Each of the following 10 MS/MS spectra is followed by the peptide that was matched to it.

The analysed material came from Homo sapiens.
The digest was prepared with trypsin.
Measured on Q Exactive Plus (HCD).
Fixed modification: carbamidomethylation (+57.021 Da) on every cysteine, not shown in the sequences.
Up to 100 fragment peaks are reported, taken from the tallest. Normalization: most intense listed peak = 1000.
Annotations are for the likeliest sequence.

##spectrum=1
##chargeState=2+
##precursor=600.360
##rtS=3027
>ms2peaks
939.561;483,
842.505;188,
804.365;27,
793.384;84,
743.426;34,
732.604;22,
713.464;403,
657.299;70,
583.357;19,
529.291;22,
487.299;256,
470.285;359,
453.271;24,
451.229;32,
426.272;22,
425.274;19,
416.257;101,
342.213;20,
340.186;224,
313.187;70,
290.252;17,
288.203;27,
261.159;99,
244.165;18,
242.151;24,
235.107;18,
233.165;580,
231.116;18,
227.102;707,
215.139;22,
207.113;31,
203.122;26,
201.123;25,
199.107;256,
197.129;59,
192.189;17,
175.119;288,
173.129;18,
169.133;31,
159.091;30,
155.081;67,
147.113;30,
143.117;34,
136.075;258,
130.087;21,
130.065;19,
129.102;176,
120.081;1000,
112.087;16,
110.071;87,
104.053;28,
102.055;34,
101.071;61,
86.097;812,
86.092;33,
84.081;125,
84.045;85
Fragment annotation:
m/z 175.119: y1+ +R
m/z 416.257: y3+ +LQ
m/z 487.299: y4+ +A
m/z 713.464: y6+ +IL
m/z 842.505: y7+ +E
m/z 939.561: y8+ +P
m/z 470.285: y8++
m/z 261.159: b2+ +FL
m/z 583.357: y5-NH3+
m/z 233.165: a2+
m/z 199.107: internal PE-CO
m/z 227.102: internal PE
m/z 242.151: internal LQ
m/z 313.187: internal ALQ
m/z 340.186: internal LPE
m/z 426.272: internal LALQ
m/z 453.271: internal LPEI
m/z 84.045: E-H2O immonium
m/z 86.097: L/I immonium
m/z 101.071: Q immonium
m/z 102.055: E immonium
m/z 112.087: R-NH3 immonium
m/z 120.081: F immonium
Proposed peptide: FLPEILALQR
Certainty: 99%
Order not fixed by the main ion series: F1-L2, L8-Q9

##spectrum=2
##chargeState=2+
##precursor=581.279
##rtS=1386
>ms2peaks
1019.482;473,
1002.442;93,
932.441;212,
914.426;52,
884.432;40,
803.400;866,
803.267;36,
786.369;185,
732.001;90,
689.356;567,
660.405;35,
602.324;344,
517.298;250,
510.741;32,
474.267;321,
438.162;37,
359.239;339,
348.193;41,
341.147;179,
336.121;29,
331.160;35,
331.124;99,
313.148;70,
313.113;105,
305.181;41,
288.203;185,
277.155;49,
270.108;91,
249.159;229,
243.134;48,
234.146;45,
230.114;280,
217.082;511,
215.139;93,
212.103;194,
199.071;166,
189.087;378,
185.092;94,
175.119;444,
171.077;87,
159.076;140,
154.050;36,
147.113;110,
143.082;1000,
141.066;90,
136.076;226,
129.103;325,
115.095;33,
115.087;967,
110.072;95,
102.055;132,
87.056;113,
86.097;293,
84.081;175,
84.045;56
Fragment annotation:
m/z 175.119: y1+ +R
m/z 288.203: y2+ +L
m/z 359.239: y3+ +A
m/z 474.267: y4+ +D
m/z 602.324: y5+ +Q
m/z 689.356: y6+ +S
m/z 803.400: y7+ +N
m/z 932.441: y8+ +E
m/z 1019.482: y9+ +S
m/z 143.082: b2+ +AA
m/z 230.114: b3+ +S
m/z 786.369: y7-NH3+
m/z 914.426: y8-H2O+
m/z 1002.442: y9-NH3+
m/z 212.103: b3-H2O+
m/z 341.147: b4-H2O+
m/z 115.087: a2+
m/z 141.066: internal AS-H2O
m/z 159.076: internal AS
m/z 189.087: internal SE-CO
m/z 199.071: internal SE-H2O
m/z 217.082: internal SE
m/z 313.113: internal SEN-H2O
m/z 331.124: internal SEN
m/z 84.045: E-H2O immonium
m/z 86.097: L/I immonium
m/z 87.056: N immonium
m/z 102.055: E immonium
Proposed peptide: AASENSQDALR
Certainty: 99%
Order not fixed by the main ion series: none

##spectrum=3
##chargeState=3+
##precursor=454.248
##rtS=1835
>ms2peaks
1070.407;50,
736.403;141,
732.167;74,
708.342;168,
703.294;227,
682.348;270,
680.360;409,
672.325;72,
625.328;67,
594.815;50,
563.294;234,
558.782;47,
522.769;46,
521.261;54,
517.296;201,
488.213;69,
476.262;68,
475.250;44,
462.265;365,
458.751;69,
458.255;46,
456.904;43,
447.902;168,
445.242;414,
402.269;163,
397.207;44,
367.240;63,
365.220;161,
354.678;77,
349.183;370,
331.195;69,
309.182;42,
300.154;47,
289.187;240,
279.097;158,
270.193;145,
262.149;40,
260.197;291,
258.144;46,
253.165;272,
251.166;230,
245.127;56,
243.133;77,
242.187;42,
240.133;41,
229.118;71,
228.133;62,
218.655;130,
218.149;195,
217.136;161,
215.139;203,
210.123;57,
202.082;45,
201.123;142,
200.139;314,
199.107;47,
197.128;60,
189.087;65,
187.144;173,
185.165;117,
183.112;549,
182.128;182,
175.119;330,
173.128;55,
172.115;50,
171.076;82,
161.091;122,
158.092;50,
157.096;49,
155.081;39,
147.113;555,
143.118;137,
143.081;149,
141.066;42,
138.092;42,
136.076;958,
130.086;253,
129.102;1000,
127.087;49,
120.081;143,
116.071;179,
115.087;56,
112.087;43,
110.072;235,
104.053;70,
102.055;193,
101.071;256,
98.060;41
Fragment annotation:
m/z 175.119: y1+ +R
m/z 262.149: y2+ +S
m/z 349.183: y3+ +S
m/z 462.265: y4+ +L
m/z 625.328: y5+ +Y
m/z 682.348: y6+ +G
m/z 270.193: b2+ +LR
m/z 367.240: b3+ +P
m/z 736.403: b7+
m/z 158.092: y1-NH3+
m/z 245.127: y2-NH3+
m/z 445.242: y4-NH3+
m/z 253.165: b2-NH3+
m/z 127.087: b2-NH3++
m/z 331.195: b6-H2O++
m/z 101.071: Q immonium
m/z 112.087: R-NH3 immonium
m/z 136.076: Y immonium
Proposed peptide: LRPPSQGYLSSR
Certainty: 99%
Order not fixed by the main ion series: L1-R2, P4-Q6

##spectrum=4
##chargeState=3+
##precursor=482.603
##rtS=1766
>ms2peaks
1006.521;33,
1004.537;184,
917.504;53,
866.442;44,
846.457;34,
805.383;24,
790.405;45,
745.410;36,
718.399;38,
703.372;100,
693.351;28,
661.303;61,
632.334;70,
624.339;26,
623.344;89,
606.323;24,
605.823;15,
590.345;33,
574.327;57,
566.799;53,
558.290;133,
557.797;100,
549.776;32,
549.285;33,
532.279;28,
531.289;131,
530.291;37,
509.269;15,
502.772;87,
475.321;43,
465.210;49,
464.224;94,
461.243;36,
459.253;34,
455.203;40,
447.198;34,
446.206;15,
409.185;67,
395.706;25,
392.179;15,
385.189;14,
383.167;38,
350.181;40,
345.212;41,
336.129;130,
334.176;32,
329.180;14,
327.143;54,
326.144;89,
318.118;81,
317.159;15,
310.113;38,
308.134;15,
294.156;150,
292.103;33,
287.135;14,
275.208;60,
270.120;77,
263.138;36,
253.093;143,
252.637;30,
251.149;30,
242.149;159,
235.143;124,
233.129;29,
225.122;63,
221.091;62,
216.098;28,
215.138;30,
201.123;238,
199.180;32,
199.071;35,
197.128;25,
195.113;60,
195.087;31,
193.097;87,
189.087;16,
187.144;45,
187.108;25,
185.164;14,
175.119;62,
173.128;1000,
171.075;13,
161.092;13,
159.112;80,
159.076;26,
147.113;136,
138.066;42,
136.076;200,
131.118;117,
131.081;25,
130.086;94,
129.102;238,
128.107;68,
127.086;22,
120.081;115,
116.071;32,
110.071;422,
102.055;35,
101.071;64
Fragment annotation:
m/z 147.113: y1+ +K
m/z 275.208: y2+ +K
m/z 475.321: y4+ +SI
m/z 590.345: y5+ +D
m/z 718.399: y6+ +Q
m/z 846.457: y7+ +Q
m/z 917.504: y8+ +A
m/z 459.253: y8++
m/z 1004.537: y9+ +S
m/z 502.772: y9++
m/z 566.799: y10++ +Q
m/z 623.344: y11++ +I
m/z 201.123: b2+ +SI
m/z 129.102: y1-H2O+
m/z 130.086: y1-NH3+
m/z 557.797: y10-H2O++
m/z 558.290: y10-NH3++
m/z 173.128: a2+
m/z 287.135: internal QSA
m/z 329.180: internal IQS
m/z 101.071: Q immonium
Proposed peptide: SIIQSAQQDSIKK
Certainty: 99%
Order not fixed by the main ion series: S1-I2, S10-I11

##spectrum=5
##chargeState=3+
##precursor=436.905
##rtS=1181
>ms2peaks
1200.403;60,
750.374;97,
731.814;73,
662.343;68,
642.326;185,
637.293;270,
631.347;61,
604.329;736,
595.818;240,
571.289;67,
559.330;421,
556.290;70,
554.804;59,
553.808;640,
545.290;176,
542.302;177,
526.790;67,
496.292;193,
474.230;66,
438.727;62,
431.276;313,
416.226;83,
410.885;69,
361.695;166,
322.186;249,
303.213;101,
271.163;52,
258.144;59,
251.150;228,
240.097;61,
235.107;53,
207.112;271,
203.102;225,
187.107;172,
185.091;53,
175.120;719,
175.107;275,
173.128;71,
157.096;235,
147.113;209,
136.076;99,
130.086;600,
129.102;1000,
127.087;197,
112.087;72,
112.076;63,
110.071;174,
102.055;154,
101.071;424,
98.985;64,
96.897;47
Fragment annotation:
m/z 175.120: y1+ +R
m/z 303.213: y2+ +K
m/z 431.276: y3+ +Q
m/z 559.330: y4+ +Q
m/z 496.292: y7++ +RYI
m/z 553.808: y8++ +D
m/z 604.329: y9++ +T
m/z 203.102: b2+ +TT
m/z 474.230: b4+ +DR
m/z 637.293: b5+ +Y
m/z 750.374: b6+ +I
m/z 542.302: y4-NH3+
m/z 545.290: y8-NH3++
m/z 595.818: y9-NH3++
m/z 185.091: b2-H2O+
m/z 175.107: a2+
m/z 101.071: Q immonium
m/z 112.087: R-NH3 immonium
m/z 136.076: Y immonium
Proposed peptide: TTDRYIQQKR
Certainty: 99%
Order not fixed by the main ion series: none

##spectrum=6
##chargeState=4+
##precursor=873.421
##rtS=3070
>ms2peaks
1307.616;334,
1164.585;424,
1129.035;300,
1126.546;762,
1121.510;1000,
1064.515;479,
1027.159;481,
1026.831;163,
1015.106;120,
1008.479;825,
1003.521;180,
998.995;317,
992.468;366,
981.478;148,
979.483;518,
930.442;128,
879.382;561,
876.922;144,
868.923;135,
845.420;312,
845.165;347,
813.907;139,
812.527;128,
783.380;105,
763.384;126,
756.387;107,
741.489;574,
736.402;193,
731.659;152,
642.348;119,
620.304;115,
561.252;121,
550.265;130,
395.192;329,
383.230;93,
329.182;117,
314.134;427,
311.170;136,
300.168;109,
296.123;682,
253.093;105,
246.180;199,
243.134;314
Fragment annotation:
m/z 246.180: y2+ +VK
m/z 741.489: y7+
m/z 812.527: y8+ +A
m/z 998.995: y17++
m/z 1064.515: y18++ +M
m/z 1129.035: y19++ +E
m/z 1026.831: y26+++
m/z 314.134: b3+ +DPT
m/z 550.265: b5+ +VH
m/z 879.382: b8+ +DDV
m/z 992.468: b9+ +L
m/z 1121.510: b10+ +E
m/z 561.252: b10++
m/z 296.123: b3-H2O+
m/z 395.192: b4-H2O+
m/z 868.923: precursor-H2O++++
m/z 243.134: internal LE
m/z 253.093: internal HD
m/z 383.230: internal APLT
m/z 1027.159: y26+++ iso1
Proposed peptide: DPTVHDDVLELEMDELNRHECMAPLTALVK
Certainty: 90%
Order not fixed by the main ion series: D1-T3, D6-V8, D14-M22, P24-L28, V29-K30

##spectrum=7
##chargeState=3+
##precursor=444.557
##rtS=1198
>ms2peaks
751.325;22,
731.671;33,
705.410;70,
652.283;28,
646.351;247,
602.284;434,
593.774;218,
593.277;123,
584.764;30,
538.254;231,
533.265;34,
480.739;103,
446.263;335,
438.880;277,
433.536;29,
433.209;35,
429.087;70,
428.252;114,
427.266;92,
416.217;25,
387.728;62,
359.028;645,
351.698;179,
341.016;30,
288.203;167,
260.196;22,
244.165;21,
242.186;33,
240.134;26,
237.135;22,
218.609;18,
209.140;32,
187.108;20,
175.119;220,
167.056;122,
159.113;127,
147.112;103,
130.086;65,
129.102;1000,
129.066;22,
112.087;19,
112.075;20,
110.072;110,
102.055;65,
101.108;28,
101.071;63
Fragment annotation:
m/z 175.119: y1+ +R
m/z 288.203: y2+ +L
m/z 351.698: y5++ +ERE
m/z 416.217: y6++ +E
m/z 480.739: y7++ +E
m/z 538.254: y8++ +D
m/z 602.284: y9++ +Q
m/z 593.277: y9-H2O++
m/z 593.774: y9-NH3++
m/z 240.134: b2-NH3+
m/z 101.108: a1+
m/z 438.880: precursor-NH3+++
m/z 101.071: Q immonium
m/z 102.055: E immonium
m/z 112.087: R-NH3 immonium
Proposed peptide: KQDEEERELR
Certainty: 99%
Order not fixed by the main ion series: E6-E8

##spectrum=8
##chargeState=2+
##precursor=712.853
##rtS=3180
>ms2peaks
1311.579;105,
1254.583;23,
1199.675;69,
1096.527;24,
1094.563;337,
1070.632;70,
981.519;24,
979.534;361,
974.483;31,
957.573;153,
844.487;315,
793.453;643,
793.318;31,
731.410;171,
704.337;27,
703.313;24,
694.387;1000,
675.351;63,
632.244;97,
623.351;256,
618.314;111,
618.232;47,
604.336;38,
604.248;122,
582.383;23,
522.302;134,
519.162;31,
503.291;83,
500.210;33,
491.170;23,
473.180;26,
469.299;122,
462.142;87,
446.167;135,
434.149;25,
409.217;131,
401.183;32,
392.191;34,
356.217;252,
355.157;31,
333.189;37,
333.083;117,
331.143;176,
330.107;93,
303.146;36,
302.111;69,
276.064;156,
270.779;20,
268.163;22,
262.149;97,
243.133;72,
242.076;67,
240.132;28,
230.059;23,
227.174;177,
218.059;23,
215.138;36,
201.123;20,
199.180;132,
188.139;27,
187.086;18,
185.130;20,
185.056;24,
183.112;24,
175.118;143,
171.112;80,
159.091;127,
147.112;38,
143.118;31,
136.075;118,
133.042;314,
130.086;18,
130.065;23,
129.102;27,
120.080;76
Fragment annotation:
m/z 175.118: y1+ +R
m/z 262.149: y2+ +S
m/z 409.217: y3+ +F
m/z 522.302: y4+ +I
m/z 623.351: y5+ +T
m/z 694.387: y6+ +A
m/z 793.453: y7+ +V
m/z 979.534: y8+ +W
m/z 1094.563: y9+ +D
m/z 1254.583: y10+ +C
m/z 171.112: b2+ +LG
m/z 331.143: b3+ +C
m/z 446.167: b4+ +D
m/z 632.244: b5+ +W
m/z 392.191: y3-NH3+
m/z 143.118: a2+
m/z 303.146: a3+
m/z 604.248: a5+
m/z 704.337: precursor-NH3++
m/z 215.138: internal TI
m/z 218.059: internal GC
m/z 276.064: internal CD
m/z 302.111: internal DW
m/z 333.083: internal GCD
m/z 401.183: internal DWV
m/z 462.142: internal CDW
m/z 519.162: internal GCDW
m/z 120.080: F immonium
m/z 133.042: C(cam) immonium
m/z 159.091: W immonium
Proposed peptide: LGCDWVATIFSR
Certainty: 99%
Order not fixed by the main ion series: L1-G2

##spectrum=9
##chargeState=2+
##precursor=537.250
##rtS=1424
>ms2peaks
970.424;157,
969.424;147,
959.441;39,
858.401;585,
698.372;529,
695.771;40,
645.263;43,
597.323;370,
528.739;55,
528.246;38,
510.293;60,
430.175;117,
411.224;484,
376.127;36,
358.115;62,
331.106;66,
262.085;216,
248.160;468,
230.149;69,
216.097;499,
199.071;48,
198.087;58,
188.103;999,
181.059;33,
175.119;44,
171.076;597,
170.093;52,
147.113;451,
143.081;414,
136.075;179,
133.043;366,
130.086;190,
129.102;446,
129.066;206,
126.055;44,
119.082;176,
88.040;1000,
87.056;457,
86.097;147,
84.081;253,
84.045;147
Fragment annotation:
m/z 147.113: y1+ +K
m/z 248.160: y2+ +T
m/z 411.224: y3+ +Y
m/z 510.293: y4+ +V
m/z 597.323: y5+ +S
m/z 698.372: y6+ +T
m/z 858.401: y7+ +C
m/z 959.441: y8+ +T
m/z 216.097: b2+ +NT
m/z 376.127: b3+ +C
m/z 129.102: y1-H2O+
m/z 130.086: y1-NH3+
m/z 230.149: y2-H2O+
m/z 198.087: b2-H2O+
m/z 199.071: b2-NH3+
m/z 358.115: b3-H2O+
m/z 645.263: b6-H2O+
m/z 87.056: a1+
m/z 188.103: a2+
m/z 528.246: precursor-H2O++
m/z 528.739: precursor-NH3++
m/z 262.085: internal TC
m/z 84.081: K-NH3 immonium
m/z 133.043: C(cam) immonium
m/z 136.075: Y immonium
Proposed peptide: NTCTSVYTK
Certainty: 99%
Order not fixed by the main ion series: none

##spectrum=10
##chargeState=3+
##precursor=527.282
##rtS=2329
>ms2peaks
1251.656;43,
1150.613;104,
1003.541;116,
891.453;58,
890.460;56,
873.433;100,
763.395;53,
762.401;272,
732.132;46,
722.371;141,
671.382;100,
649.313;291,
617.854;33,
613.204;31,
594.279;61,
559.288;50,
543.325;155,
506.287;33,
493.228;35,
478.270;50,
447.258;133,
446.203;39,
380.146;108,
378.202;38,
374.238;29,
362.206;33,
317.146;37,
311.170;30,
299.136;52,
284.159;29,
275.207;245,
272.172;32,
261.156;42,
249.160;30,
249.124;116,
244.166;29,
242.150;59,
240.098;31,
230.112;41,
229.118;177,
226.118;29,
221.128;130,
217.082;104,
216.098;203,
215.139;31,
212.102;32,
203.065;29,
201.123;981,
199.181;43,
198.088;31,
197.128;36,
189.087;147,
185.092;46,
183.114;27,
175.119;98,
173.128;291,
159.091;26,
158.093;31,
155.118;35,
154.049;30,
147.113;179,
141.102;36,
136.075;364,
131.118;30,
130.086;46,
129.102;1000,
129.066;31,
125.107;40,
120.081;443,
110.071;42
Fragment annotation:
m/z 147.113: y1+ +K
m/z 275.207: y2+ +K
m/z 447.258: y4+ +GD
m/z 649.313: y6+ +SD
m/z 762.401: y7+ +L
m/z 890.460: y8+ +Q
m/z 1003.541: y9+ +L
m/z 1150.613: y10+ +F
m/z 1251.656: y11+ +T
m/z 201.123: b2+ +LS
m/z 129.102: y1-H2O+
m/z 130.086: y1-NH3+
m/z 873.433: y8-NH3+
m/z 183.114: b2-H2O+
m/z 311.170: b3-H2O+
m/z 559.288: b5-H2O+
m/z 173.128: a2+
m/z 198.088: internal SQ-H2O
m/z 203.065: internal SD
m/z 212.102: internal QT-H2O
m/z 216.098: internal SQ
m/z 221.128: internal TF-CO
m/z 230.112: internal QT
m/z 242.150: internal LQ
m/z 249.124: internal TF
m/z 299.136: internal SQT-H2O
m/z 317.146: internal SQT
m/z 362.206: internal TFL
m/z 120.081: F immonium
Proposed peptide: LSQTFLQLSDGDKK
Certainty: 99%
Order not fixed by the main ion series: L1-S2, S9-D10, G11-D12